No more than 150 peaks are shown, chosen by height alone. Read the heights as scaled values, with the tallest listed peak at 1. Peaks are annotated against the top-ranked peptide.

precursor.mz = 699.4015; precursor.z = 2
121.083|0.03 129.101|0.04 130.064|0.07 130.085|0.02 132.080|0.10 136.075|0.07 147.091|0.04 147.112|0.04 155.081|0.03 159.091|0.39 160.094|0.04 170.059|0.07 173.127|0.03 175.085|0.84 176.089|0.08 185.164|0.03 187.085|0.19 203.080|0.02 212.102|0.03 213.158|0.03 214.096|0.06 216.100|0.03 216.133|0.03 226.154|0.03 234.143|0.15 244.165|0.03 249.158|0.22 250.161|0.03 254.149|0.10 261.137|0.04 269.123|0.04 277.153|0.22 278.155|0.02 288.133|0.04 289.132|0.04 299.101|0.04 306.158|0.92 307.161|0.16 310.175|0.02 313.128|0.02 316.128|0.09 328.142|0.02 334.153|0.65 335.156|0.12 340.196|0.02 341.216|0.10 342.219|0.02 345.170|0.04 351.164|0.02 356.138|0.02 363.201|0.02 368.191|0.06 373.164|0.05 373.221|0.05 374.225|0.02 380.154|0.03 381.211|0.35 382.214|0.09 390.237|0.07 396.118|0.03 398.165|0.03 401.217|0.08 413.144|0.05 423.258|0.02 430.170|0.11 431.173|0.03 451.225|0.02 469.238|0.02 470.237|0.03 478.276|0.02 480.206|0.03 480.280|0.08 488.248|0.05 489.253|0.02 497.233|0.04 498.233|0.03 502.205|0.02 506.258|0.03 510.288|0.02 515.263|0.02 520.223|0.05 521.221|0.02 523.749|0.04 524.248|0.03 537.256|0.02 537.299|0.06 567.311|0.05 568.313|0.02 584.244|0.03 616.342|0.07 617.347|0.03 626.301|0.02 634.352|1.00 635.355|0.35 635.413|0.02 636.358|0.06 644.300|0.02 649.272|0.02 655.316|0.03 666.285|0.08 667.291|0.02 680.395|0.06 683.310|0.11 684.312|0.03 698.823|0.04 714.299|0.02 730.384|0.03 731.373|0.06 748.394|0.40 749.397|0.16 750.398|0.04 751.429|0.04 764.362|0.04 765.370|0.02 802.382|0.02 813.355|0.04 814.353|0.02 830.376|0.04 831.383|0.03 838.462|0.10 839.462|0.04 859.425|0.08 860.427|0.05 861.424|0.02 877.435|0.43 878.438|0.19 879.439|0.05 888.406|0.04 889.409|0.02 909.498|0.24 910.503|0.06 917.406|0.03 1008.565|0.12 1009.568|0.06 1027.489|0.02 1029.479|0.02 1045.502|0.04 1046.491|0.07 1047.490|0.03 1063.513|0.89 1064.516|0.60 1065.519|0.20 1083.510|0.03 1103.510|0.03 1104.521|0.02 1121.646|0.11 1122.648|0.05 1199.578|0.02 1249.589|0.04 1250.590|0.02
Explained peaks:
- 909.498: y9
- 249.158: a2
- 277.153: b2
- 1008.565: y10
- 1121.646: y11
- 838.462: y8
- 390.237: b3
- 136.075: immonium Y
- 910.503: y9 13C
- 1009.568: y10 13C
- 680.395: y6
- 567.311: y5
- 1122.648: y11 13C
- 129.101: y1-18
- 147.112: y1
- 751.429: y7
- 839.462: y8 13C
- 250.161: a2 13C
- 310.175: y2
- 423.258: y3
- 278.155: b2 13C
- 510.288: y4
- 568.313: y5 13C
- 130.085: y1-17
Call: YLLVASAIGSLYK (fairly confident, 90%)
Modifications: none
Molecular formula: C67H108N14O18
Mass error: -5.8 ppm
Neutral mass: 1396.788 Da

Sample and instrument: The sample was digested using trypsin. The measurements used Orbitrap Fusion Lumos as the mass spectrometer and HCD for fragmentation.